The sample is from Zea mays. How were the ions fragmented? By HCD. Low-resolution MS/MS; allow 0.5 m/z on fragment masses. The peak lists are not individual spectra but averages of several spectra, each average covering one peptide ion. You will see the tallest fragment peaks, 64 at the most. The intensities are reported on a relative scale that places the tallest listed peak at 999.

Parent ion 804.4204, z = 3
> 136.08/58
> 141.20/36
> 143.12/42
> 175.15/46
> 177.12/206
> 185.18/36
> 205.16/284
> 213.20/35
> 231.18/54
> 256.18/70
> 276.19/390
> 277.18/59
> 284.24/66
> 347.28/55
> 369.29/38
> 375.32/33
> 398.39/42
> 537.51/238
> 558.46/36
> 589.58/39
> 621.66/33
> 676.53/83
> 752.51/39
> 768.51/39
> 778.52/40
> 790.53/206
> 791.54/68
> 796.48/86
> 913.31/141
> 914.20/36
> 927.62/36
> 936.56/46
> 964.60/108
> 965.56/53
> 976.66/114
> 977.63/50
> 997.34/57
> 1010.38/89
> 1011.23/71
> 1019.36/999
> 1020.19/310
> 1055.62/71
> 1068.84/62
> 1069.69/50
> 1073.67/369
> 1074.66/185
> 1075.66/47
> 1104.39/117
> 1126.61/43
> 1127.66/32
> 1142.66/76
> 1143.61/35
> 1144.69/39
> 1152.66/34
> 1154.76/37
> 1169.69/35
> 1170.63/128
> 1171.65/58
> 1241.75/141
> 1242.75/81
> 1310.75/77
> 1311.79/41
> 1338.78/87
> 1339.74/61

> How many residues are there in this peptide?
23 residues.

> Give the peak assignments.
mz,ion
175.15,y1
589.58,y5
676.53,y6
790.53,y7
976.66,y8
1073.67,y9
537.51,y9^2
1144.69,y10
1241.75,y11
621.66,y11^2
913.31,y17^2
1019.36,y19^2
1104.39,y21^2
205.16,b2
375.32,b4
1170.63,b12
1338.78,b14
1055.62,y9-H2O
1126.61,y10-H2O
1010.38,y19-H2O^2
1152.66,b12-H2O
177.12,a2
347.28,a4
276.19,b3 or y2
791.54,y7 iso1
977.63,y8 iso1
1074.66,y9 iso1
1171.65,b12 iso1
1242.75,y11 iso1
1339.74,b14 iso1

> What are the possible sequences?
GFAVPDRPATGTPAPWNSSLLTR - 98%